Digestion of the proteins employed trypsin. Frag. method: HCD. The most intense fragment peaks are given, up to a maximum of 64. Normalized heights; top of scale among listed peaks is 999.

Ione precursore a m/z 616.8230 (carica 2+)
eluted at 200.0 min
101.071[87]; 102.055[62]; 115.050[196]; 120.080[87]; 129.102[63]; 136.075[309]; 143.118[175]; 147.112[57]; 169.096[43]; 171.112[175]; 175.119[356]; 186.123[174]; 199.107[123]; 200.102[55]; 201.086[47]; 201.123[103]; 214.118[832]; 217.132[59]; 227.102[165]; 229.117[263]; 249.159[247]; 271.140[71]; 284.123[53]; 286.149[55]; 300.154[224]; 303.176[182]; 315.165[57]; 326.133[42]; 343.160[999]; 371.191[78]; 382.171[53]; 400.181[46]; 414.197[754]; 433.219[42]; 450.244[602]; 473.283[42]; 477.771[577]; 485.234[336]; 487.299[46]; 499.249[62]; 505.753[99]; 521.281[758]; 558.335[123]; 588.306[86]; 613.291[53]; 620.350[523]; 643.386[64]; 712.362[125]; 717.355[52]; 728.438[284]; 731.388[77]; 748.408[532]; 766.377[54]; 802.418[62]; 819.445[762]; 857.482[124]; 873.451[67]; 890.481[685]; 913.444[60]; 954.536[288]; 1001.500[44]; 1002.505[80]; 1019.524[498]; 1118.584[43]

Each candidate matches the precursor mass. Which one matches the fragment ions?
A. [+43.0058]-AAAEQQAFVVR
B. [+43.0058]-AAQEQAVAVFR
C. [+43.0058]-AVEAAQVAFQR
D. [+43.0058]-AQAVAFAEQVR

[+43.0058]-AVEAAQVAFQR, listed as C. The b and y ions that match come to 3 for A, 3 for B, 17 for C and 3 for D.

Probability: 0.99
Peak annotations:
immonium Q	101.071
immonium E	102.055
b1	115.050
immonium F	120.080
VA-CO internal	143.118
VA internal	171.112
y1	175.119
a2	186.123
AQ internal	200.102
EA internal	201.086
VE-CO internal	201.123
b2	214.118
VE internal	229.117
AAQ internal	271.140
y2-NH3	286.149
VEA internal	300.154
y2	303.176
a3	315.165
b3	343.160
VEAA internal	371.191
EAAQ internal	400.181
b4	414.197
y3-NH3	433.219
y3	450.244
b5	485.234
y4	521.281
b6	613.291
y5	620.350
b7	712.362
y6-NH3	731.388
y6	748.408
b8-NH3	766.377
y7-NH3	802.418
y7	819.445
y8-NH3	873.451
y8	890.481
b9-NH3	913.444
y9-NH3	1002.505
y9	1019.524
y10	1118.584